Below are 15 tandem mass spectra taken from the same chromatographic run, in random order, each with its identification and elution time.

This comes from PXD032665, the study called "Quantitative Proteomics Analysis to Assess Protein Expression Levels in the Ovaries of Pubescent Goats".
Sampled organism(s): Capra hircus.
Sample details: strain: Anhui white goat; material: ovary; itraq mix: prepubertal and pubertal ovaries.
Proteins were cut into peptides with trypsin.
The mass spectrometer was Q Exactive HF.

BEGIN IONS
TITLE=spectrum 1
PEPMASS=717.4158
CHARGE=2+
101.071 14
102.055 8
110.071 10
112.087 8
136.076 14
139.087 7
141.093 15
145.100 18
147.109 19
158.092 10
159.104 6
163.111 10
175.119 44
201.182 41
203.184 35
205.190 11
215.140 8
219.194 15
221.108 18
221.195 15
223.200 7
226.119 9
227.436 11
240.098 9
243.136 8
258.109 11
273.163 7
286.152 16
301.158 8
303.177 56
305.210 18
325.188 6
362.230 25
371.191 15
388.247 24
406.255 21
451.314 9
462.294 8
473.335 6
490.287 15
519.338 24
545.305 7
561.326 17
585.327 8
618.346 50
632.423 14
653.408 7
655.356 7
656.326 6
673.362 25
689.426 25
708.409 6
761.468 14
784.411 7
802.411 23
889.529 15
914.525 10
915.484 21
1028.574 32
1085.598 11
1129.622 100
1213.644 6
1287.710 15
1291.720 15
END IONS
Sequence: (+304.21)-TLIEQIEQR
P(correct): 99%
Ion assignments:
101.071 Imm-Q
102.055 Imm-E
112.087 Imm-R-NH3
158.092 y1-NH3
175.119 y1
286.152 y2-NH3
303.177 y2
305.210 cleaved tag
371.191 internal-IEQ
406.255 b1
519.338 b2
545.305 y4
632.423 b3
655.356 y5-H2O
656.326 y5-NH3
673.362 y5
708.409 parent-H2O(2+)
761.468 b4
802.411 y6
889.529 b5
915.484 y7
1028.574 y8
Retention time: 43.3 min

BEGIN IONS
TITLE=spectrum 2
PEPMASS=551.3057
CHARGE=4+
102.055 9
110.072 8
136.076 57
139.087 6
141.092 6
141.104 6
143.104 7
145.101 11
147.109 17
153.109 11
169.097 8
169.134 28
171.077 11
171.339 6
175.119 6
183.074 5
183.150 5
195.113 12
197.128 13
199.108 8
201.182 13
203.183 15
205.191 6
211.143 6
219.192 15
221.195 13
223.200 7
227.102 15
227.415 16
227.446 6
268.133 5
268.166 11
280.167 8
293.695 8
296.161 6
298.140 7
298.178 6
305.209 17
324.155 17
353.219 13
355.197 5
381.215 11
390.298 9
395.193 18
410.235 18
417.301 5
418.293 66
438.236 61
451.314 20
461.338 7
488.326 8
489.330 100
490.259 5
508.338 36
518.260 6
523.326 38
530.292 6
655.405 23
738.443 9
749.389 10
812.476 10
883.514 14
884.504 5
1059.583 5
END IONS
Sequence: (+304.21)-IAPPEAPVTGYM(+15.99)FGK(+304.21)
P(correct): 99%
Ion assignments:
102.055 Imm-E
136.076 Imm-Y
298.140 internal-PEA
305.209 cleaved tag
324.155 internal-PPE
355.197 internal-PVTG
390.298 a1
418.293 b1
451.314 y1
461.338 a2
489.330 b2
508.338 y2
518.260 internal-PVTGY
655.405 y3
738.443 y4-CH4SO
812.476 b5
883.514 b6
Retention time: 45.0 min

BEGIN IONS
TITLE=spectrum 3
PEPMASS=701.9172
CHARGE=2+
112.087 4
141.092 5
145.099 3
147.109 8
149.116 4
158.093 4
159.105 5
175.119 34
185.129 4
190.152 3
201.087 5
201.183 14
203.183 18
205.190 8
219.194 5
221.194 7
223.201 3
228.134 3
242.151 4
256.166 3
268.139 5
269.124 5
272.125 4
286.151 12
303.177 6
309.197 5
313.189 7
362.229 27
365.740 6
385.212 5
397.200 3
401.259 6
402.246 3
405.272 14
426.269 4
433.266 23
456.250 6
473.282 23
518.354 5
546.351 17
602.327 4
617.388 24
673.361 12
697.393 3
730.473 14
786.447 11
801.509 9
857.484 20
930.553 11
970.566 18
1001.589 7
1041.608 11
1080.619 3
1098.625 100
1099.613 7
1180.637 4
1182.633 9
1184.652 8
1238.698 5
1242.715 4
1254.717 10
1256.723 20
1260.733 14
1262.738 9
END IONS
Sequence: (+304.21)-GALALAEAVQR
P(correct): 99%
Ion assignments:
112.087 Imm-R-NH3
158.093 y1-NH3
175.119 y1
185.129 internal-AL
201.087 internal-AE
228.134 internal-VQ
256.166 internal-ALA
272.125 internal-AEA
286.151 y2-NH3
303.177 y2
362.229 b1
385.212 y3-NH3
402.246 y3
405.272 a2
433.266 b2
456.250 y4-NH3
473.282 y4
518.354 a3
546.351 b3
602.327 y5
617.388 b4
673.361 y6
730.473 b5
786.447 y7
801.509 b6
857.484 y8
930.553 b7
970.566 y9
1001.589 b8
1041.608 y10
Retention time: 44.1 min

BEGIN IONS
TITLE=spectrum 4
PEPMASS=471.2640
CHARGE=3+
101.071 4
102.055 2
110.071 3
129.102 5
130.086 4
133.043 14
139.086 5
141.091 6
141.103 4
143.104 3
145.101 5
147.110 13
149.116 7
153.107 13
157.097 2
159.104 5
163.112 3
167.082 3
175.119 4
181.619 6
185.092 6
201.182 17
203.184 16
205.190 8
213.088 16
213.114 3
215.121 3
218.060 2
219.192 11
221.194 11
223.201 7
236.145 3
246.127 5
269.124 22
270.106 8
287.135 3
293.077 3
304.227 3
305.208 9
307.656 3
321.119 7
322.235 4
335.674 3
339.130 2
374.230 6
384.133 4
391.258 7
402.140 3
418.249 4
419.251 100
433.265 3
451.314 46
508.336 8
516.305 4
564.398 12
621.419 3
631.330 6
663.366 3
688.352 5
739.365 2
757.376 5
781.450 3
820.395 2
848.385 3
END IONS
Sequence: (+304.21)-NPDGC(+57.02)LK(+304.21)
P(correct): 99%
Ion assignments:
133.043 Imm-C(cam)
270.106 internal-PDG
391.258 a1
419.251 b1
451.314 y1
516.305 b2
564.398 y2
631.330 b3
688.352 b4
781.450 y4
848.385 b5
Retention time: 25.4 min

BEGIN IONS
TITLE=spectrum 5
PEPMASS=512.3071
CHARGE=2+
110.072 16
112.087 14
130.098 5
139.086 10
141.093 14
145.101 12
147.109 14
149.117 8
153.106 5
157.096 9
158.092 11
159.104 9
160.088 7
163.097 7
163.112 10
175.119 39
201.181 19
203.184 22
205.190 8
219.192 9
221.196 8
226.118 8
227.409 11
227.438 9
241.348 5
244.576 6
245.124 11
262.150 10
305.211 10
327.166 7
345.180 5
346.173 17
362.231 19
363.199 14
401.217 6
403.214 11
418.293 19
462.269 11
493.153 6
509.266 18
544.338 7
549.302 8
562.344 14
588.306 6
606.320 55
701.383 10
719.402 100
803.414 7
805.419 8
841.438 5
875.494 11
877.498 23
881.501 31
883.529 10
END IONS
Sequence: (+304.21)-IGSVTSR
P(correct): 99%
Ion assignments:
112.087 Imm-R-NH3
158.092 y1-NH3
175.119 y1
245.124 y2-NH3
262.150 y2
305.211 cleaved tag
346.173 y3-NH3
363.199 y3
418.293 b1
462.269 y4
544.338 b3-H2O
549.302 y5
562.344 b3
588.306 y6-H2O
606.320 y6
Retention time: 27.2 min

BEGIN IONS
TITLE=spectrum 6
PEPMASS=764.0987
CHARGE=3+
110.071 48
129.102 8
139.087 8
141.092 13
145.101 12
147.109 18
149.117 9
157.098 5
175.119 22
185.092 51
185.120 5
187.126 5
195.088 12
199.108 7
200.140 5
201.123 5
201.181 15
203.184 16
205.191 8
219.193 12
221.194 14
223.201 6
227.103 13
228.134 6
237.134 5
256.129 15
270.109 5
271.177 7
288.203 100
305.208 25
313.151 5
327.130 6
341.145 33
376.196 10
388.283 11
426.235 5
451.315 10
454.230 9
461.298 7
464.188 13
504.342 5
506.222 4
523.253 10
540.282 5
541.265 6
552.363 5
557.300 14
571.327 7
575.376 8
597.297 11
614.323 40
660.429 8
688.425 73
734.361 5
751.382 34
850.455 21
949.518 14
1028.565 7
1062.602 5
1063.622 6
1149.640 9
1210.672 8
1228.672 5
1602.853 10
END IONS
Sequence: (+42.01)-AAAK(+304.21)PENLSLVVHGPGDLR
P(correct): 99%
Ion assignments:
110.071 Imm-H
157.098 a2
175.119 y1
185.092 b2
195.088 internal-HG
199.108 internal-PE-CO
201.123 internal-LS
227.103 internal-PE
228.134 a3
237.134 internal-VH
256.129 b3
270.109 internal-PGD
271.177 y2-NH3
288.203 y2
327.130 internal-GPGD
341.145 internal-PEN
376.196 y7(2+)
454.230 internal-PENL
504.342 internal-AK(+304.21)
540.282 y5-NH3
557.300 y5
571.327 b8(2+)
597.297 y6-NH3
614.323 y6
660.429 a4
688.425 b4
734.361 y7-NH3
751.382 y7
850.455 y8
949.518 y9
1028.565 b7
1062.602 y10
1149.640 y11
1210.672 b9-H2O
1228.672 b9
1602.853 y15
Retention time: 44.1 min

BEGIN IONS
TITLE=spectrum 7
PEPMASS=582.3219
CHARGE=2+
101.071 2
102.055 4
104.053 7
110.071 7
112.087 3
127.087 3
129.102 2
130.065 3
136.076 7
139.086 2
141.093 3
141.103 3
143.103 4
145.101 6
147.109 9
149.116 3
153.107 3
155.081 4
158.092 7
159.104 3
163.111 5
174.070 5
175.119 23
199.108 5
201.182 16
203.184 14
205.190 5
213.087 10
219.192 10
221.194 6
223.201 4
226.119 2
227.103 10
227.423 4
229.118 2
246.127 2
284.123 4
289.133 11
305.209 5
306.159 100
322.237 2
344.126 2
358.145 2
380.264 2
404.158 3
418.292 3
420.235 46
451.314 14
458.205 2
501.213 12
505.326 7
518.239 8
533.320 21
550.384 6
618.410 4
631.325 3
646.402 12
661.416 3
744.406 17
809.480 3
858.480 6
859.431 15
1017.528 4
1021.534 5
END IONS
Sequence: (+304.21)-DLLPDMR
P(correct): 95%
Ion assignments:
104.053 Imm-M
112.087 Imm-R-NH3
158.092 y1-NH3
175.119 y1
213.087 internal-PD
289.133 y2-NH3
306.159 y2
344.126 internal-PDM
404.158 y3-NH3
420.235 b1
501.213 y4-NH3
505.326 a2
518.239 y4
533.320 b2
618.410 a3
631.325 y5
646.402 b3
744.406 y6
858.480 b5
Retention time: 40.3 min

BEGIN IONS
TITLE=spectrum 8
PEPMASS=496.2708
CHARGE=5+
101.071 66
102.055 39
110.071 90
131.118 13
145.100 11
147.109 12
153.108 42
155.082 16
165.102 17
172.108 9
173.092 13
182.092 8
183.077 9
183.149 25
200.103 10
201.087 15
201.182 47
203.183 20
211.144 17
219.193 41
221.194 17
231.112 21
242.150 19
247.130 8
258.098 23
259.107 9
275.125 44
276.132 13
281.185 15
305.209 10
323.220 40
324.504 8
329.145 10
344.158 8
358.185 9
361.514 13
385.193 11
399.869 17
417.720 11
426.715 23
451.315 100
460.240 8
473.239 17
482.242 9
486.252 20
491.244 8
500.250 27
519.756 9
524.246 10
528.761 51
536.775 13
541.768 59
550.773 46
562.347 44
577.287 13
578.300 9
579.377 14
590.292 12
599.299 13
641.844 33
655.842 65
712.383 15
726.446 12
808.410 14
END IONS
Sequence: (+304.21)-HHGSEFTPLLQAEFQK(+304.21)
P(correct): 99%
Ion assignments:
101.071 Imm-Q
102.055 Imm-E
110.071 Imm-H
305.209 cleaved tag
329.145 internal-QAE
399.869 b8(3+)
426.715 b5(2+)
451.315 y1
491.244 b6-H2O(2+)
500.250 b6(2+)
541.768 b7-H2O(2+)
550.773 b7(2+)
562.347 y2-NH3
579.377 y2
590.292 b8-H2O(2+)
599.299 b8(2+)
655.842 b9(2+)
712.383 b10(2+)
726.446 y3
Retention time: 38.9 min

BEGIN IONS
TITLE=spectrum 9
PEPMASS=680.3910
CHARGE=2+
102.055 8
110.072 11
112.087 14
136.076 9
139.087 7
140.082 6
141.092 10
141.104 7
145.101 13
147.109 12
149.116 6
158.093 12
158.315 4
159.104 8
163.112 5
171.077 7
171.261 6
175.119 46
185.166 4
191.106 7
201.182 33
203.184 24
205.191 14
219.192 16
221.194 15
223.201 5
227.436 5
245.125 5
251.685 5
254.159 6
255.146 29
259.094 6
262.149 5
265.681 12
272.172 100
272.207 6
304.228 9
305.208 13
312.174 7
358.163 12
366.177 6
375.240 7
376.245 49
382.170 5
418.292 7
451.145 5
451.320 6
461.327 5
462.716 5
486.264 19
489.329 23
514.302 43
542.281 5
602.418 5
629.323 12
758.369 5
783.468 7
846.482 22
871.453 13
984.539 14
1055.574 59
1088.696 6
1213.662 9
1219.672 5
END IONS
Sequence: (+304.21)-AIIEDLEPR
P(correct): 99%
Ion assignments:
102.055 Imm-E
112.087 Imm-R-NH3
158.093 y1-NH3
175.119 y1
254.159 y2-H2O
255.146 y2-NH3
272.172 y2
358.163 internal-IED
376.245 b1
489.329 b2
514.302 y4
602.418 b3
629.323 y5
758.369 y6
846.482 b5
871.453 y7
984.539 y8
Retention time: 45.9 min

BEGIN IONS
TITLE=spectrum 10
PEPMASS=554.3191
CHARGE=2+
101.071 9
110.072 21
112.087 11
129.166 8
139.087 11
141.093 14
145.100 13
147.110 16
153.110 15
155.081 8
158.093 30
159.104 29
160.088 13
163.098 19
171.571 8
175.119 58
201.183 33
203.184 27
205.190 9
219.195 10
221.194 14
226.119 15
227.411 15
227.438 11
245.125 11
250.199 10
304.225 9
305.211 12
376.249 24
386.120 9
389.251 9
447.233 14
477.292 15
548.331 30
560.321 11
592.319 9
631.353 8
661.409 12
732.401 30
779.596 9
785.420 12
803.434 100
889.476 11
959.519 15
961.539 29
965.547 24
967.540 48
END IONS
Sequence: (+304.21)-ATAINASR
P(correct): 98%
Ion assignments:
112.087 Imm-R-NH3
158.093 y1-NH3
175.119 y1
245.125 y2-NH3
305.211 cleaved tag
376.249 b1
447.233 y4
477.292 b2
548.331 b3
560.321 y5
631.353 y6
661.409 b4
732.401 y7
Retention time: 22.7 min

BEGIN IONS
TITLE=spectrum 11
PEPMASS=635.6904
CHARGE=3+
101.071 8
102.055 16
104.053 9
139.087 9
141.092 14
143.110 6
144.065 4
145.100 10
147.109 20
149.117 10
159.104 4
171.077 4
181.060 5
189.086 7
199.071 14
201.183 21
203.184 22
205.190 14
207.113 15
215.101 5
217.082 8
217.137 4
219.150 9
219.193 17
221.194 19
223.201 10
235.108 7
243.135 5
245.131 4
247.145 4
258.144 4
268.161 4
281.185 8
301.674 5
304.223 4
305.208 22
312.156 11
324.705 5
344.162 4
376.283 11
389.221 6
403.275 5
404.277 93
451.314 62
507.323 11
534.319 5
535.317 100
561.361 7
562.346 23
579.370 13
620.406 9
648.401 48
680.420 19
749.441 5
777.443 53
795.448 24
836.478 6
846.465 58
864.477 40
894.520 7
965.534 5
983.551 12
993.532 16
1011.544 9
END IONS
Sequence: (+304.21)-VMLESFVDTQK(+304.21)
P(correct): 99%
Ion assignments:
101.071 Imm-Q
102.055 Imm-E
104.053 Imm-M
189.086 internal-ES-CO
199.071 internal-ES-H2O
207.113 internal-SF-CO
215.101 internal-VD
217.082 internal-ES
217.137 internal-ML-CO
235.108 internal-SF
243.135 internal-LE
245.131 internal-ML
305.208 cleaved tag
376.283 a1
389.221 y4-H2O(2+)
404.277 b1
451.314 y1
507.323 a2
535.317 b2
561.361 y2-H2O
562.346 y2-NH3
579.370 y2
620.406 a3
648.401 b3
680.420 y3
777.443 b4
795.448 y4
836.478 a5
846.465 b5-H2O
864.477 b5
894.520 y5
983.551 a6
993.532 b6-H2O
1011.544 b6
Retention time: 49.7 min

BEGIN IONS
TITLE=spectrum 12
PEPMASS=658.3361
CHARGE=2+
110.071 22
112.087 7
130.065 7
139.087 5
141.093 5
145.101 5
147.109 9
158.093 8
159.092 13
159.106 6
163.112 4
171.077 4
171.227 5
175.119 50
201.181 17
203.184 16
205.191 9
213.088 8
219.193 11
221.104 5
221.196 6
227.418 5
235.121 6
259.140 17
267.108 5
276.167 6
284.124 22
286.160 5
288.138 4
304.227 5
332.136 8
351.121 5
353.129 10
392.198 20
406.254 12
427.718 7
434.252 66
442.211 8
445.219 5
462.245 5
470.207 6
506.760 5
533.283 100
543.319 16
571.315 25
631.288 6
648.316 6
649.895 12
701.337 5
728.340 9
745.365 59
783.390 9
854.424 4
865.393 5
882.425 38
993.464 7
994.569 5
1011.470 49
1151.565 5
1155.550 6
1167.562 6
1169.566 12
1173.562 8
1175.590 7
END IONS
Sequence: (+304.21)-EHPDAWTR
P(correct): 99%
Ion assignments:
110.071 Imm-H
112.087 Imm-R-NH3
158.093 y1-NH3
159.092 Imm-W
175.119 y1
213.088 internal-PD
235.121 internal-HP
259.140 y2-NH3
276.167 y2
284.124 internal-PDA
392.198 b4(2+)
406.254 a1
427.718 b5(2+)
434.252 b1
445.219 y3-NH3
462.245 y3
470.207 internal-PDAW
533.283 y4
543.319 a2
571.315 b2
631.288 y5-NH3
648.316 y5
728.340 y6-NH3
745.365 y6
783.390 b4
854.424 b5
865.393 y7-NH3
882.425 y7
Retention time: 23.1 min

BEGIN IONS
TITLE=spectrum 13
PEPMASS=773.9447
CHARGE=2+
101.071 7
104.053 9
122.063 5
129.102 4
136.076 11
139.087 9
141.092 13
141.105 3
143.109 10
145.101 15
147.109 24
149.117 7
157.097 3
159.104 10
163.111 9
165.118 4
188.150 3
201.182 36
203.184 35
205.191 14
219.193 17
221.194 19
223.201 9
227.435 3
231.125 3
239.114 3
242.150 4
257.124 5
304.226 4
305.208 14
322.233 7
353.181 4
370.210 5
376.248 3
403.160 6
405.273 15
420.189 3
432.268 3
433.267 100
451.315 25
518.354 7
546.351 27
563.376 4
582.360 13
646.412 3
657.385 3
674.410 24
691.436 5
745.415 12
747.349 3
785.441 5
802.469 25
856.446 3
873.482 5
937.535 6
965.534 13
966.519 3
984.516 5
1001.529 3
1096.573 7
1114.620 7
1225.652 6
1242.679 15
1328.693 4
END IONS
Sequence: (+304.21)-QIQQYMK(+304.21)
P(correct): 99%
Ion assignments:
101.071 Imm-Q
104.053 Imm-M
136.076 Imm-Y
242.150 internal-IQ
257.124 internal-QQ
370.210 internal-IQQ
405.273 a1
433.267 b1
451.315 y1
518.354 a2
546.351 b2
582.360 y2
646.412 a3
657.385 b3-NH3
674.410 b3
745.415 y3
785.441 b4-NH3
802.469 b4
856.446 y4-NH3
873.482 y4
937.535 a5
965.534 b5
984.516 y5-NH3
1001.529 y5
1096.573 b6
1114.620 y6
Retention time: 34.5 min

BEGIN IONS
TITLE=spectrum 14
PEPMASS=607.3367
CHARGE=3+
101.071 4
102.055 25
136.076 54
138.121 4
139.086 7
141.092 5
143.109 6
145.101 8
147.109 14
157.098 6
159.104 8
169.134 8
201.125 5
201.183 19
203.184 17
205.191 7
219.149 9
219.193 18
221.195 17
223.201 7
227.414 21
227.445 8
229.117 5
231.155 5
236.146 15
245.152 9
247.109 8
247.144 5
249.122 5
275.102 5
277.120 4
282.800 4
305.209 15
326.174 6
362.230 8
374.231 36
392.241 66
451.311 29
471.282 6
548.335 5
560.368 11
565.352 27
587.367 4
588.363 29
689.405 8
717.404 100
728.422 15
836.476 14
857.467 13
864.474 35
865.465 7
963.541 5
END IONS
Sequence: (+304.21)-SPVEFVEYNK(+304.21)
P(correct): 99%
Ion assignments:
102.055 Imm-E
136.076 Imm-Y
219.149 internal-FV-CO
229.117 internal-VE
247.144 internal-FV
305.209 cleaved tag
392.241 b1
451.311 y1
471.282 b2-H2O
548.335 y2-NH3
560.368 a3
565.352 y2
588.363 b3
689.405 a4
717.404 b4
728.422 y3
836.476 a5
857.467 y4
864.474 b5
963.541 b6
Retention time: 42.6 min

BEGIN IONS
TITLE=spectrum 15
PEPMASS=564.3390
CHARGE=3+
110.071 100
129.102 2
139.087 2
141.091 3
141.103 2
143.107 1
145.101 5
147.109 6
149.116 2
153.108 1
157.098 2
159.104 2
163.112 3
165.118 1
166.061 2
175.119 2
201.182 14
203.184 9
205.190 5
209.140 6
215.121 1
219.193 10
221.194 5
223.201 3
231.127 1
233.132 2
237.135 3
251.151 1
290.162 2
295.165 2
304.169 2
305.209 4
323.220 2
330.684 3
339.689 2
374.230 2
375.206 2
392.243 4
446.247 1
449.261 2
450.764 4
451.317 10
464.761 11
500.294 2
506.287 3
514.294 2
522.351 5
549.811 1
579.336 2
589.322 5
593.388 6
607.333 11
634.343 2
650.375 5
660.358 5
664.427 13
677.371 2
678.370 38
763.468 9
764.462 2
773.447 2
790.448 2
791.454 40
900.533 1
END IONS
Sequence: (+304.21)-SGGTALHVAAAK(+304.21)
P(correct): 99%
Ion assignments:
110.071 Imm-H
209.140 internal-HV-CO
237.135 internal-HV
251.151 internal-LH
305.209 cleaved tag
392.243 b1
449.261 b2
451.317 y1
464.761 b7(2+)
506.287 b3
514.294 b8(2+)
522.351 y2
549.811 b9(2+)
579.336 a4
589.322 b4-H2O
593.388 y3
607.333 b4
650.375 a5
660.358 b5-H2O
664.427 y4
678.370 b5
773.447 b6-H2O
791.454 b6
Retention time: 27.6 min